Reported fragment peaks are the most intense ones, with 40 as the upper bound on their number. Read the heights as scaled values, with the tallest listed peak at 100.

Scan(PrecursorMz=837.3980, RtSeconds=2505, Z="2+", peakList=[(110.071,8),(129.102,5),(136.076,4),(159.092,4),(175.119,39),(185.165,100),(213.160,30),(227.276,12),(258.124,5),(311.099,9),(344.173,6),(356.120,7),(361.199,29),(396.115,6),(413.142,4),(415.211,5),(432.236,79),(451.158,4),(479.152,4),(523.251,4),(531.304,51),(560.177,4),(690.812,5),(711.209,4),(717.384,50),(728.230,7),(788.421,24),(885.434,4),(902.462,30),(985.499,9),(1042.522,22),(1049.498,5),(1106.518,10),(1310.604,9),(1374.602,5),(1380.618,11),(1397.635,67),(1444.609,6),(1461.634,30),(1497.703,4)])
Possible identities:
  IVSD[-18.0106]GNGM[+15.9949]NAWVAWR | moderate
  IVS[-18.0106]DGNGM[+15.9949]NAWVAWR | very weak
Localization is not certain.
Labelled peaks for the first candidate: immonium W 159.092, y1 175.119, a2 185.165, b2 213.160, int AW 258.124, y2-NH3 344.173, int SD[-18.0106]GN 356.120, y2 361.199, y3-NH3 415.211, y3 432.236, y4 531.304, y5 717.384, y6 788.421, y7-NH3 885.434, y7 902.462, y8-CH4SO 985.499, y9-CH4SO 1042.522, y8 1049.498, y9 1106.518, y12-CH4SO 1310.604, y12 1374.602, y13-CH4SO 1397.635, y13-NH3 1444.609, y13 1461.634

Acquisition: Cleaved with trypsin. Note that fragmentation was by HCD.